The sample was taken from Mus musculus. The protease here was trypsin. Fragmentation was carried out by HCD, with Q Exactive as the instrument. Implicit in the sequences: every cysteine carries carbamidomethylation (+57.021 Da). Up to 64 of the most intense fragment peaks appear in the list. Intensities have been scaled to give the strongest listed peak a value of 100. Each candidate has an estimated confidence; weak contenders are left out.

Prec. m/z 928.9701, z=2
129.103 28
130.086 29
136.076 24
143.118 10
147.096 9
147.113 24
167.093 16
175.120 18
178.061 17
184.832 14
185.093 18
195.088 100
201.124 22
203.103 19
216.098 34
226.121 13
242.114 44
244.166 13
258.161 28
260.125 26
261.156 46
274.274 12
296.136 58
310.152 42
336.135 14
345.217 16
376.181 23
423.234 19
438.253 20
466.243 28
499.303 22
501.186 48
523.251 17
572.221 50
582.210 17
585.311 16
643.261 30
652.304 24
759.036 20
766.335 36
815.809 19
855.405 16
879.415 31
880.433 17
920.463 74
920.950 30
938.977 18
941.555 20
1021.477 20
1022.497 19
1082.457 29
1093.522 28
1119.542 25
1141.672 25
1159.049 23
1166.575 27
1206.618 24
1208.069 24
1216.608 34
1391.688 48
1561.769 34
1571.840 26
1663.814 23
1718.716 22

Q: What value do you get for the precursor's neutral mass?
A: Multiplying (m/z − 1.00728) by 2 gives a neutral mass of 1855.926 Da.

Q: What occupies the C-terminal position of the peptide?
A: K, that is, lysine.

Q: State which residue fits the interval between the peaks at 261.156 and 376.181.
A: Subtraction gives 115.025, which matches the residue mass of aspartate (D) (115.027).

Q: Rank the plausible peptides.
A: GHTGIGELAAALNEFDNK (almost certain, 99%)

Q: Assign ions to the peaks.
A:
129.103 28 y1-H2O
130.086 29 y1-NH3
136.076 24 none
143.118 10 none
147.096 9 none
147.113 24 y1
167.093 16 a2
175.120 18 none
178.061 17 none
184.832 14 none
185.093 18 none
195.088 100 b2
201.124 22 none
203.103 19 none
216.098 34 none
226.121 13 none
242.114 44 none
244.166 13 none
258.161 28 none
260.125 26 none
261.156 46 y2
274.274 12 none
296.136 58 b3
310.152 42 none
336.135 14 none
345.217 16 none
376.181 23 y3
423.234 19 none
438.253 20 none
466.243 28 b5
499.303 22 none
501.186 48 none
523.251 17 y4
572.221 50 none
582.210 17 none
585.311 16 none
643.261 30 none
652.304 24 b7
759.036 20 none
766.335 36 y6
815.809 19 none
855.405 16 none
879.415 31 y7
880.433 17 none
920.463 74 parent-NH3²⁺
920.950 30 none
938.977 18 none
941.555 20 none
1021.477 20 y9
1022.497 19 none
1082.457 29 none
1093.522 28 none
1119.542 25 none
1141.672 25 none
1159.049 23 none
1166.575 27 none
1206.618 24 none
1208.069 24 none
1216.608 34 none
1391.688 48 y13
1561.769 34 y15
1571.840 26 none
1663.814 23 none
1718.716 22 none

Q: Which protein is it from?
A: Catenin alpha-2 (Ctnna2, Q61301), residues 269 to 286.

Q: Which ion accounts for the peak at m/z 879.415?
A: At m/z 879.415: y7, corresponding to the last 7 residues (LNEFDNK), charge 1+.

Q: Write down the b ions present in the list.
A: b2, b3, b5 and b7.

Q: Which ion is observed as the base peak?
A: The signal at m/z 195.088 corresponds to b2, namely the first 2 residues (GH), charge 1+.